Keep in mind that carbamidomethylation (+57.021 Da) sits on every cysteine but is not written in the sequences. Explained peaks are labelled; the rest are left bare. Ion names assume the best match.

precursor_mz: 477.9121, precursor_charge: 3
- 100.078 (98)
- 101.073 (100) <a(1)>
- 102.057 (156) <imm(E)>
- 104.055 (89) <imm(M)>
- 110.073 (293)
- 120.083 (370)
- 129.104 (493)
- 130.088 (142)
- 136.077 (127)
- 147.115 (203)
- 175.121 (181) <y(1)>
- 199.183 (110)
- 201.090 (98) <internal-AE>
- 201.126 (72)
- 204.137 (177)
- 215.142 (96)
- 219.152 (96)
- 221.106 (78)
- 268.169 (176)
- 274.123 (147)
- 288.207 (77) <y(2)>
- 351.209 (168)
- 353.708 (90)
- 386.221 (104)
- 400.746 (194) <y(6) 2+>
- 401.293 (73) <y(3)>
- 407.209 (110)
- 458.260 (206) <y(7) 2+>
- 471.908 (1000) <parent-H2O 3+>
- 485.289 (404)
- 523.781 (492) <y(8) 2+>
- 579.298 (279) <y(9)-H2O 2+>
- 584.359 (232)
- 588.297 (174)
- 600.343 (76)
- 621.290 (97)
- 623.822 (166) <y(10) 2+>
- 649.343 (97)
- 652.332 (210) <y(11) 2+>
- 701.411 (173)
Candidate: QGAEMDRNELLR, probability 0.99
Molecular formula: C57H98N20O21S | Theoretical neutral mass: 1430.6936 Da | Precursor mass error: +14.5 ppm | Intensity explained: 43% | Protein: UvrABC system protein B (uvrB, A0A2R8A0T5) | Residues: 164-175 | Order not fixed by the main ion series: A3-E4, R7-E9

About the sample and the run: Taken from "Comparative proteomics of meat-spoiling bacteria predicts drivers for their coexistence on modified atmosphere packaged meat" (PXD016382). The sample: material: bacterial cells; medium: meat simulation medium; time: exponential growth phase. Protein cleavage by trypsin. Data were collected with HCD fragmentation on Q Exactive HF-X.